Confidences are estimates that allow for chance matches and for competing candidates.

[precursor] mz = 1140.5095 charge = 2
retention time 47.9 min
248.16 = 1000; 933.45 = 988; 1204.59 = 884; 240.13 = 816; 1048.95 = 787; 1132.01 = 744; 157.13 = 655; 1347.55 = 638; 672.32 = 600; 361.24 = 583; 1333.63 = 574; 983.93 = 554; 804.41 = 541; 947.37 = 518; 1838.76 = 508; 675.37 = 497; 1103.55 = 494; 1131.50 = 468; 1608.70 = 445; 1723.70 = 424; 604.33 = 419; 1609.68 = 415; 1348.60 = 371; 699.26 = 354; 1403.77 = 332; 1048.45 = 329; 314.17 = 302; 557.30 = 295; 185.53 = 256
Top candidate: AIEKDDC(+57.02)DETGIEEANELTK
Estimated probability: 99%
Runners-up: none close
Modifications: carbamidomethylation on C7; Molecular formula: C92H150N24O41S; Monoisotopic mass: 2279.0111 Da; Matched intensity: 84%; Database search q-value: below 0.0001; From protein: Adenylate cyclase type 9 (ADCY9, O60503); Location: 1327-1346; Organism: Homo sapiens; Precursor neutral mass: 2279.004 Da
Marked peaks:
248.16 = 1000 (y(2)); 933.45 = 988 (y(8)); 1204.59 = 884 (y(11)); 240.13 = 816 (?); 1048.95 = 787 (y(18)++ iso1); 1132.01 = 744 (precursor-NH3++); 157.13 = 655 (a(2)); 1347.55 = 638 (b(12)); 672.32 = 600 (b(6)); 361.24 = 583 (y(3)); 1333.63 = 574 (y(12)); 983.93 = 554 (y(17)++); 804.41 = 541 (y(7)); 947.37 = 518 (b(8)); 1838.76 = 508 (y(16)); 675.37 = 497 (y(6)); 1103.55 = 494 (y(10)); 1131.50 = 468 (precursor-H2O++); 1608.70 = 445 (y(14)); 1723.70 = 424 (y(15)); 604.33 = 419 (y(5)); 1609.68 = 415 (?); 1348.60 = 371 (?); 699.26 = 354 (?); 1403.77 = 332 (?); 1048.45 = 329 (y(18)++); 314.17 = 302 (b(3)); 557.30 = 295 (b(5)); 185.53 = 256 (?)

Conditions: The sample analysed here came from Homo sapiens. Conditions of this sample: material: retinal pigment epithelium, organelle-enriched fraction; clinical group: early AMD (Minnesota Grading System stage 2). The peptides result from digestion with trypsin. The mass spectrometer used for acquisition was Orbitrap Fusion Lumos.